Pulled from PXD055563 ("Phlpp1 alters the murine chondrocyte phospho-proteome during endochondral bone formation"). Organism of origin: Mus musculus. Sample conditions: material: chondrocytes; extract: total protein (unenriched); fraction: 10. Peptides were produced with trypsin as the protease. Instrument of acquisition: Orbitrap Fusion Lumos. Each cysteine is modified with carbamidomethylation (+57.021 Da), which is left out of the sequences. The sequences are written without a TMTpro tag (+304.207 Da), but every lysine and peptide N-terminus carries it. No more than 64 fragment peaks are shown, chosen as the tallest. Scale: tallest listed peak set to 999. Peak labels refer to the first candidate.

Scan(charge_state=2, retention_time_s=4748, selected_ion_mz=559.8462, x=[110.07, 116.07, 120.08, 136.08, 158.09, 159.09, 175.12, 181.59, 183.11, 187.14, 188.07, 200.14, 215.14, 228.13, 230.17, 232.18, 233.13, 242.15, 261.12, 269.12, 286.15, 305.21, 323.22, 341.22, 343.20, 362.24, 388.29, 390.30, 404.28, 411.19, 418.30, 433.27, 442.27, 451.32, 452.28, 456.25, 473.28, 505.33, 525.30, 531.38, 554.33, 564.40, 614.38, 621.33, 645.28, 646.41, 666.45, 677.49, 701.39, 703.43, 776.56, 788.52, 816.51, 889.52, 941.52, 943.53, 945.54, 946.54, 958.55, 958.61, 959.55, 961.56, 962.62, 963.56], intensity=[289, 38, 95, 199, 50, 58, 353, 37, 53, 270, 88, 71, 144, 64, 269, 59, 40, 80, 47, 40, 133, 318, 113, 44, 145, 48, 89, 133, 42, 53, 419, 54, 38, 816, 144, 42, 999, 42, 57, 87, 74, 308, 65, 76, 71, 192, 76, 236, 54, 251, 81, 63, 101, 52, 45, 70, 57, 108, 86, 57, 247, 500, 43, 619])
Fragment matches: 158.09 (y(1)-NH3), 175.12 (y(1)), 286.15 (y(2)-NH3), 305.21 (intact tag), 390.30 (a(1)), 418.30 (b(1)), 456.25 (y(4)-NH3), 473.28 (y(4)), 531.38 (b(2)), 646.41 (b(3)), 701.39 (y(6)), 703.43 (b(4)), 788.52 (a(5)), 816.51 (b(5))
Hits: {"LLDGLQR": "more likely than not, 70%", "LLDGIQR": "less likely, 30%"}